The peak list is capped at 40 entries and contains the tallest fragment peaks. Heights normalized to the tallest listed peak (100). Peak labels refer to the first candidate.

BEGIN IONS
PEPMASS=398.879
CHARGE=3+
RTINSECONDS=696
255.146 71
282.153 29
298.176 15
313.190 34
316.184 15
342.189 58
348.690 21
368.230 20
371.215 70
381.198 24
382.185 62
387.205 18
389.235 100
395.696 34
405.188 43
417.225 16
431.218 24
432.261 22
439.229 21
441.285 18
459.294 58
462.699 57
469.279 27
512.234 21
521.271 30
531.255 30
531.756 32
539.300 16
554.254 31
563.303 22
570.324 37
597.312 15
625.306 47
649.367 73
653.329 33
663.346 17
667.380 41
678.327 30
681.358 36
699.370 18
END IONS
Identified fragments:
y2: 255.146
b4-NH3: 382.185
b3: 342.189
b6: 625.306
y5: 570.324
y6-H2O: 681.358
y4: 469.279
b4-H2O: 381.198
y3: 368.230
y6: 699.370
int TTI-H2O: 298.176
int TTI: 316.184
a6: 597.312
Candidates, best first: {"RGQGPETTIVH": "99%"}
PTMs: none
Elemental formula: C50H83N17O17
Monoisotopic mass: 1193.6153 Da
Share of listed intensity explained: 32%
Bond coverage: 6 of 10
Observed mass: 1193.615 Da
Cleavage: one end was not made by the enzyme

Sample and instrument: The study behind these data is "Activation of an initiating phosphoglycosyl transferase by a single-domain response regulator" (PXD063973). The material is from Myxococcus xanthus DK 1622. The sample: strain: DK1622 background; material: cells. Peptides were produced with trypsin as the protease. These are HCD spectra acquired on Orbitrap Exploris 480.